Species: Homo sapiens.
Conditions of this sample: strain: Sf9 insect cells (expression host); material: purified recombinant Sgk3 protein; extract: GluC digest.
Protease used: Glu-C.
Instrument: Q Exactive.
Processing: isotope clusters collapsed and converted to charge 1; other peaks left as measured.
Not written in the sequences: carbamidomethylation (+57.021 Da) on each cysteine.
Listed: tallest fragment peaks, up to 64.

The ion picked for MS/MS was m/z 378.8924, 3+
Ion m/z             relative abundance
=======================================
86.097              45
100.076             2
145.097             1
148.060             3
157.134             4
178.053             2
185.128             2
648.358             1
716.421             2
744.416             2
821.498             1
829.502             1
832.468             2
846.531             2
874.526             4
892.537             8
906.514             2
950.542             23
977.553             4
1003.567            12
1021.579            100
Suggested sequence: IATYRRLLE
How sure: very high
PTMs: none
Molecular formula: C51H87N15O14
Calculated mass: 1133.6557 Da
Precursor mass error: -0.3 ppm
Matched intensity: 89%
Bonds covered: 4 of 8
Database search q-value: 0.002
Order not fixed by the main ion series: T3-L7
Peak labels:
Imm-L/I	86.097
y1	148.060
a2	157.134
b2	185.128
b6-NH3	744.416
y6-NH3	832.468
a7	846.531
b7	874.526
y7	950.542
y8-H2O	1003.567
y8	1021.579